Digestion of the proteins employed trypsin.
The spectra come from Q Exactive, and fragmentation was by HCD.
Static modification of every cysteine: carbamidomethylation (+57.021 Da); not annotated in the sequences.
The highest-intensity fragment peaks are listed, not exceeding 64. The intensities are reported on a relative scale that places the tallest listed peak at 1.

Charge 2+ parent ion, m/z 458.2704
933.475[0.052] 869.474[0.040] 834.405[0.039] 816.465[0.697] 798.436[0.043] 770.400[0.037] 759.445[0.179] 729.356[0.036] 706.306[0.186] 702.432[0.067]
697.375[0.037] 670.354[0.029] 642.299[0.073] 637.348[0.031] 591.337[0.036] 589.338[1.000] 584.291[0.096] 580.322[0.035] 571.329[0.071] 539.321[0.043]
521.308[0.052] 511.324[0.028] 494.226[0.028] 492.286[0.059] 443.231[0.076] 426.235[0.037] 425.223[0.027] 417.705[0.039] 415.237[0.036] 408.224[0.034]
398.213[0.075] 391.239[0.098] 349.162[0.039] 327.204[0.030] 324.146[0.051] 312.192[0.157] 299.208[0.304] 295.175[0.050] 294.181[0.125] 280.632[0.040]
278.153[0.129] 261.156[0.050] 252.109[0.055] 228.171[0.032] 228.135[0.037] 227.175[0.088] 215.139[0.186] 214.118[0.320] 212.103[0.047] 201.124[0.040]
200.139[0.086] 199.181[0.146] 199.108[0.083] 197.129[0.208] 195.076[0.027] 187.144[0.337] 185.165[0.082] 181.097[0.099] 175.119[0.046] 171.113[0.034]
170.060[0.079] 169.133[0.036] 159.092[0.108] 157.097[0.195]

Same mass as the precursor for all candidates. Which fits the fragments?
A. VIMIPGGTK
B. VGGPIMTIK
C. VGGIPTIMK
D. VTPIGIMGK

Answer: C
b and y ions that find a matching peak: 1 for A, 6 for B, 11 for C and 2 for D.

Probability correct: 99%
Ion assignments:
157.097: b2
171.113: internal GI
181.097: internal PT-H2O
187.144: internal TI-CO
197.129: internal TI-H2O
199.108: internal PT
214.118: b3
215.139: internal TI
228.135: internal GGI
278.153: y2
294.181: internal IPT-H2O
295.175: y5^2
299.208: a4
312.192: internal IPT
327.204: b4
391.239: y3
443.231: internal PTIM
492.286: y4
571.329: y5-H2O
589.338: y5
702.432: y6
759.445: y7
816.465: y8